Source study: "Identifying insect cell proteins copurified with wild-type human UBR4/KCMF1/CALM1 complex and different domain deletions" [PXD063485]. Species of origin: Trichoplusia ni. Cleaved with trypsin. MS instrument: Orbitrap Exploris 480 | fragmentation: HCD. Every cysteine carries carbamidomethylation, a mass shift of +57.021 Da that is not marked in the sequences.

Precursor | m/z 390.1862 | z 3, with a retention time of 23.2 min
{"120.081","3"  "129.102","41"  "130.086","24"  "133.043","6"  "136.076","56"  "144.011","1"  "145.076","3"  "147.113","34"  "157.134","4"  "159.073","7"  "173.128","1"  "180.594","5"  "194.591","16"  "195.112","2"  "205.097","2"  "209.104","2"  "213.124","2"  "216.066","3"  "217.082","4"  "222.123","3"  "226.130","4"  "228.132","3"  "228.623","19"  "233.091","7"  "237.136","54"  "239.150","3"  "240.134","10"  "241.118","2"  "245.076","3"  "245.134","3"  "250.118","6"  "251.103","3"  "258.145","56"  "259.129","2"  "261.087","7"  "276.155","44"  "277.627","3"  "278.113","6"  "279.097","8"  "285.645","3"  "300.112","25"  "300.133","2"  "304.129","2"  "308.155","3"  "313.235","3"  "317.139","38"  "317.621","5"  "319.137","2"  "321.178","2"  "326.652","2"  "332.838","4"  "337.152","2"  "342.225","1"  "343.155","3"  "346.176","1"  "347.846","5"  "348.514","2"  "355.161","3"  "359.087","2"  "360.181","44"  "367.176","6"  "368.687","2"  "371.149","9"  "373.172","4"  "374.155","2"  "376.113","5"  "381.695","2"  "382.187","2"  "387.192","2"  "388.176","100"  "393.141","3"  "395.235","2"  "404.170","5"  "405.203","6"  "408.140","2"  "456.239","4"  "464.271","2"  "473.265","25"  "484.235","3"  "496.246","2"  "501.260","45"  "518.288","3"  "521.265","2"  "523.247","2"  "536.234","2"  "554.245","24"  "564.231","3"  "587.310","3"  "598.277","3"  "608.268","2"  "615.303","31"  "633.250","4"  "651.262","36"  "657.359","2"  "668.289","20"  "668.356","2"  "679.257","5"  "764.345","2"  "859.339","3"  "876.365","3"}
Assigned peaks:
b3: 388.176
y2-18: 258.145
Y immonium: 136.076
b4: 501.260
y2: 276.155
a3: 360.181
y1-18: 129.102
b2: 317.139
y5-17: 651.262
y1: 147.113
b5: 615.303
b2-17: 300.112
a4: 473.265
y1-17: 130.086
y4: 554.245
y5: 668.289
b3^2: 194.591
b3-17: 371.149
internal YD: 279.097
b2^2: 159.073
internal NY-28: 250.118
a1: 133.043
internal NY: 278.113
internal DE-28: 217.082
y3-18: 373.172
internal YD-28: 251.103
b5^2: 308.155
internal NYD: 393.141
b4-17: 484.235
b5-17: 598.277
a5: 587.310
b7-17: 876.365
y4^2: 277.627
internal DE: 245.076
y6-18^2: 382.187
y6-17: 764.345
y3-17: 374.155
y4-18: 536.234
y8-17^2: 496.246
internal YDE: 408.140
y2-17: 259.129
Ranking: {"CRAINYDEK": "99%"}
Modifications: only the fixed ones
Molecular formula: C48H77N15O17S
Theoretical neutral mass: 1167.5343 Da
Cleavages seen: 6 of 8
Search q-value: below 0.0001
Protein: Protein purity of essence (LOC113494523, A0A7E5VK81)
Protein positions: 3714-3722
Order taken from the database: C1-R2, Y6-D7